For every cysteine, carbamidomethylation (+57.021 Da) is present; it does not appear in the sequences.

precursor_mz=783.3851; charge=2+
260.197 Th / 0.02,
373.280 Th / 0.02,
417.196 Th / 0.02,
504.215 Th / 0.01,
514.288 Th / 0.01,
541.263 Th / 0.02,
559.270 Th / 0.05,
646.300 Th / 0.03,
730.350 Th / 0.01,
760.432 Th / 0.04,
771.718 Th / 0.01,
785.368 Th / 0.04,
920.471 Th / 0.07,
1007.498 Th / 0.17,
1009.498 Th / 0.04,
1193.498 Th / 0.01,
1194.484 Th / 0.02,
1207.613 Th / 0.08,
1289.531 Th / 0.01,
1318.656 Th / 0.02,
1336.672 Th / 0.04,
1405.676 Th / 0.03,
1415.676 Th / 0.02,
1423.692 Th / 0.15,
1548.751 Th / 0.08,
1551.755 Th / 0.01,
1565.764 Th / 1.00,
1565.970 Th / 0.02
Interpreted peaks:
y2+ 260.20
y3+ 373.28
y6+ 760.43
y7+ 920.47
y8+ 1007.50
y9+ 1207.61
y10+ 1336.67
y11+ 1423.69
b5+ 559.27
b6+ 646.30
b10+ 1193.50
y10-H2O+ 1318.66
y11-H2O+ 1405.68
b5-H2O+ 541.26
b11-NH3+ 1289.53
p+ 1565.76
SEK(lac) internal 417.20
Candidates, best first: {"AASEK(lac)SCNCLLLK": 0.75}

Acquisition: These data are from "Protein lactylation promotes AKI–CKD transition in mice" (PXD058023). The analysed material came from Mus musculus. Recorded for this sample: material: kidney. The proteins were cleaved with trypsin. Instrument for these spectra: timsTOF Pro. These are deconvoluted peaks, so an ion of higher charge, the precursor included, can appear at its 1+ m/z.